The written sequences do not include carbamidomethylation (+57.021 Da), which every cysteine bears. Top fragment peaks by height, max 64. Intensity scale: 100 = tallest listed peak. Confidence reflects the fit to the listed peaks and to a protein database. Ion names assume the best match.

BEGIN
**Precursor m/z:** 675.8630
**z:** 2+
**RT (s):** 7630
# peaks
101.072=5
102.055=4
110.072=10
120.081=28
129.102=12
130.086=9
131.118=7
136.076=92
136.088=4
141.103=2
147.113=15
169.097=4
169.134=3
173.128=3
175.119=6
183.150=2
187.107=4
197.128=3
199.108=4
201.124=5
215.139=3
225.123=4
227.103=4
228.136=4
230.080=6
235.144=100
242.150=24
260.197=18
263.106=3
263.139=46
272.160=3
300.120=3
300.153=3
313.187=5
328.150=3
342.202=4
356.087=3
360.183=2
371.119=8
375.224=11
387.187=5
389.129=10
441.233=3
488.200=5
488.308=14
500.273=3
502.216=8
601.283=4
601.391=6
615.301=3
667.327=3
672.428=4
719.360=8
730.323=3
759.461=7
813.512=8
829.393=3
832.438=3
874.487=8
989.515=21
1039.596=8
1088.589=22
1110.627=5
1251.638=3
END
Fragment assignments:
129.102 → y1-H2O
130.086 → y1-NH3
136.076 → Imm-Y
147.113 → y1
235.144 → a2
260.197 → y2
263.139 → b2
272.160 → internal-SAI
342.202 → internal-ILD
375.224 → y3
387.187 → internal-DSAI
389.129 → internal-DDSA
488.308 → y4
601.391 → y5
672.428 → y6
759.461 → y7
874.487 → y8
989.515 → y9
1088.589 → y10
1251.638 → y11
Rank 1: VYVDDSAILDLK, 0.99
Chemical formula: C61H99N13O21 | Error: +2.7 ppm | Intensity explained: 64% | Bonds covered: 11 of 11 | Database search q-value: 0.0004 | From protein: SPRY domain-containing protein 7 (CELE_F18H3.1, Q19577) | Location: 170-181 | Taxon: Caenorhabditis elegans | Neutral mass: 1349.711 Da

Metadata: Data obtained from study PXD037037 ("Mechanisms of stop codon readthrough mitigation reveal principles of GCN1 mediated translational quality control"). Organisms in this study: Caenorhabditis elegans and Homo sapiens. The protease here was trypsin. Note that the data were acquired on Q Exactive HF with HCD fragmentation.